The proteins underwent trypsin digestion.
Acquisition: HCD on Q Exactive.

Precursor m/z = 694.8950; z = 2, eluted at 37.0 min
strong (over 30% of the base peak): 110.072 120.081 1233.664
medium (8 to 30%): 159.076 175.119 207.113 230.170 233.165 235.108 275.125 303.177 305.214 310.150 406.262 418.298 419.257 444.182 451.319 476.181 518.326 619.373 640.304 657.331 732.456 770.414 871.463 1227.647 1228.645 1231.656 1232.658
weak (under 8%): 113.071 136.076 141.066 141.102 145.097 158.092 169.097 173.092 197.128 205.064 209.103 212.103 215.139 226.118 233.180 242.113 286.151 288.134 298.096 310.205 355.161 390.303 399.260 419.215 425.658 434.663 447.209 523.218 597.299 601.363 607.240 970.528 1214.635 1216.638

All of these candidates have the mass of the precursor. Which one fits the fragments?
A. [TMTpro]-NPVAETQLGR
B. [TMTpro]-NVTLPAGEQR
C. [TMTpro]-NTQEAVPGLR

Which one? B, [TMTpro]-NVTLPAGEQR.

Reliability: almost certain, 99%
Ions assigned: {"175.119": "y1", "303.177": "y2", "657.331": "y6", "770.414": "y7", "871.463": "y8", "970.528": "y9", "419.257": "b1", "518.326": "b2", "619.373": "b3", "732.456": "b4", "158.092": "y1-NH3", "286.151": "y2-NH3", "640.304": "y6-NH3", "601.363": "b3-H2O", "226.118": "internal-PAG", "355.161": "internal-PAGE", "305.214": "cleaved tag"}